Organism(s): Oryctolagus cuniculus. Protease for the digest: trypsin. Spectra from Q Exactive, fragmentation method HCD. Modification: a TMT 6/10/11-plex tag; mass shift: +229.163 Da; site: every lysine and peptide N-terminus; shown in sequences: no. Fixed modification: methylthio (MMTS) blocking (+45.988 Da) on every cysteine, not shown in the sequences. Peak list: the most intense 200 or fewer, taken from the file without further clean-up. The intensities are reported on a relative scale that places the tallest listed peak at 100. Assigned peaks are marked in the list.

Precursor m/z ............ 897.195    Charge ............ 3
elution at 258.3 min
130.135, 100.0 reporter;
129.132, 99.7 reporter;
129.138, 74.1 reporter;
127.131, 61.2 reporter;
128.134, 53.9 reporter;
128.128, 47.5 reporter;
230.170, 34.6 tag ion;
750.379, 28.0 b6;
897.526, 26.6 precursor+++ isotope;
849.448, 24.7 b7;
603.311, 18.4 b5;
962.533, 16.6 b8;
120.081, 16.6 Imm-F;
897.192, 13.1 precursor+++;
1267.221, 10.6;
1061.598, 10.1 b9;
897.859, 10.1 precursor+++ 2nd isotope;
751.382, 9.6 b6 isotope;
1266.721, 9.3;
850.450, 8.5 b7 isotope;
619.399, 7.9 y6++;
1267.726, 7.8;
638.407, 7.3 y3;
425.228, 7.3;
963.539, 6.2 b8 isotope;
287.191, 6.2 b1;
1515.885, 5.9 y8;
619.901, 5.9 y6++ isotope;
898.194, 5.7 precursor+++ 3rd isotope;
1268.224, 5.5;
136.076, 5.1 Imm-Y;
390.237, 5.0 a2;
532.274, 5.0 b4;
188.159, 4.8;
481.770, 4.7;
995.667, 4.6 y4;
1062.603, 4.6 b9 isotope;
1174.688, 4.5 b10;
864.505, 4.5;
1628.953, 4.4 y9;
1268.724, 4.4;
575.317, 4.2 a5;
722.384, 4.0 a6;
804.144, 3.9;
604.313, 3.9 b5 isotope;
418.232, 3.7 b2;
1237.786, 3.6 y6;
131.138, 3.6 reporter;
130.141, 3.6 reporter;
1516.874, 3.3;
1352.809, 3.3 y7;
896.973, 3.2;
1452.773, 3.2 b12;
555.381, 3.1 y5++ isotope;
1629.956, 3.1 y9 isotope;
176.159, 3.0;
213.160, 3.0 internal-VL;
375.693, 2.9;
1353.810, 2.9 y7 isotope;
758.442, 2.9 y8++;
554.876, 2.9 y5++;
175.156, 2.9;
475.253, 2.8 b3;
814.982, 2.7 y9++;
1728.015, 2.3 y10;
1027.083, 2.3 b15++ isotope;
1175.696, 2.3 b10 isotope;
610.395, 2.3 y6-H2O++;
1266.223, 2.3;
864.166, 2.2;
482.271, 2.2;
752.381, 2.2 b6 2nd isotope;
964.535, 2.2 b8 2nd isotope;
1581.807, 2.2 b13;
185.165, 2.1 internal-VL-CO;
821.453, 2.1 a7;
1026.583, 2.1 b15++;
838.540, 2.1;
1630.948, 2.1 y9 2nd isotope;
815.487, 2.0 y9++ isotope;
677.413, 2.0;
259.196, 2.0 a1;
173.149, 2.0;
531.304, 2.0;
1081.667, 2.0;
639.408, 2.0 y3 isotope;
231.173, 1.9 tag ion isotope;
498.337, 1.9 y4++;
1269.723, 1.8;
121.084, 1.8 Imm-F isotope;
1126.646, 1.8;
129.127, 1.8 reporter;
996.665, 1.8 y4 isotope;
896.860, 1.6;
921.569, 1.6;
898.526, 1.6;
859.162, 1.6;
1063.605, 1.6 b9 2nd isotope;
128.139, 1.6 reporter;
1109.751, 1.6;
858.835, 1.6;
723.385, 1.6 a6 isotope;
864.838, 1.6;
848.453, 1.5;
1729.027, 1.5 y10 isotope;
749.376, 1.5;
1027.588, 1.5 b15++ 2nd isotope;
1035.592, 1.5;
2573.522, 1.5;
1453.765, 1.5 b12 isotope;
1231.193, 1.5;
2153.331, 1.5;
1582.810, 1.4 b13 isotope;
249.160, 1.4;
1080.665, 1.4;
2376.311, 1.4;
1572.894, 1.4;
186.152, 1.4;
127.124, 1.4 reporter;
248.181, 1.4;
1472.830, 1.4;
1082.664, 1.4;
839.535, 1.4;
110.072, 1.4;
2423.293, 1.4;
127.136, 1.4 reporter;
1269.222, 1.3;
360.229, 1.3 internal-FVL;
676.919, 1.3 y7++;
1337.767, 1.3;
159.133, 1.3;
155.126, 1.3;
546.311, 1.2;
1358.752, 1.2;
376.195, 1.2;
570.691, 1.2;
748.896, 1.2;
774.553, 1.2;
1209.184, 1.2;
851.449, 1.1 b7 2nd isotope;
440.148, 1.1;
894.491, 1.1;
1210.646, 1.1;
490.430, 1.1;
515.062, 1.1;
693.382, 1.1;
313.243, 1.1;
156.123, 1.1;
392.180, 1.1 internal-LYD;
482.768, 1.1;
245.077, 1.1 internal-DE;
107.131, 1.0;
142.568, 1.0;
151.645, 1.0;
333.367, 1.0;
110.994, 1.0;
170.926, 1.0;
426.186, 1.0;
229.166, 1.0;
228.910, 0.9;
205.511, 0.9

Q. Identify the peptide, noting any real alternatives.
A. GMGGAFVLVLYDEIKKYV (very high, 99%)

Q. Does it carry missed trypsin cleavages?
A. No cut occurred after K15 and K16, so the count is 2.

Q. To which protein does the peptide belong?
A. ADP/ATP translocase 1 (SLC25A4, O46373), residues 281 to 298 (other genes whose proteins hold it: 2).

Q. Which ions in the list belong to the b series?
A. b1, b2, b3, b4, b5, b6, b7, b8, b9, b10, b12, b13 and b15.